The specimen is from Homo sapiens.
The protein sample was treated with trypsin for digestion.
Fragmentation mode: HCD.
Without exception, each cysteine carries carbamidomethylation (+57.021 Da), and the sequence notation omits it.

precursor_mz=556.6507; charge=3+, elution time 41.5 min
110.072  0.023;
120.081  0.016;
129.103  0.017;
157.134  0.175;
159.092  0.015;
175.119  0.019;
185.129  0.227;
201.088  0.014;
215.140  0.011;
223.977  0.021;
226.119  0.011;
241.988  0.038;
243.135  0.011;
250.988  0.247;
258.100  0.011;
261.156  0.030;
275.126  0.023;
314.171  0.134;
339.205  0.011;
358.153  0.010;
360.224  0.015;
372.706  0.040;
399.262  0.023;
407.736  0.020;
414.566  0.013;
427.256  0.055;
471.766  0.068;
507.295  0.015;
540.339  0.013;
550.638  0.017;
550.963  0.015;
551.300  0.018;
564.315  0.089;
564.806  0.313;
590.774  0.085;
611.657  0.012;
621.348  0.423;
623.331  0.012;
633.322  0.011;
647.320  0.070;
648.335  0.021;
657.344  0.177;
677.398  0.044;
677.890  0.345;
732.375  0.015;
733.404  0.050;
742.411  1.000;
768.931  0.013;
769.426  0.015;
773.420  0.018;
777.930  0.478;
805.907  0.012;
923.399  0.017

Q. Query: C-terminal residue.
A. The residue is arginine (R).

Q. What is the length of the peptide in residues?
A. The peptide has 13 residues.

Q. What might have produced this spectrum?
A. LAEIIWQNRQQIR [secure]

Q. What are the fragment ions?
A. 175.12 = y1, 407.74 = y6 2+, 471.77 = y7 2+, 564.81 = y8 2+, 621.35 = y9 2+, 677.89 = y10 2+, 742.41 = y11 2+, 777.93 = y12 2+, 185.13 = b2, 314.17 = b3, 427.26 = b4, 540.34 = b5, 733.40 = y11-H2O 2+, 768.93 = y12-H2O 2+, 157.13 = a2, 399.26 = a4, 201.09 = AE internal, 215.14 = EI-CO internal, 243.14 = EI internal, 159.09 = imm W, 769.43 = y12-H2O 2+ M+1

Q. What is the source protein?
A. Signal transducer and activator of transcription 5A (STAT5A, P42229), residues 282 to 294; number of other genes with the same peptide: 1.

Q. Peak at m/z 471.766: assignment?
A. The peak at m/z 471.766 is the ion y7 2+, which here means the last 7 residues (QNRQQIR), charge 2+.

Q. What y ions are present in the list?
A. y1, y6, y7, y8, y9, y10, y11 and y12.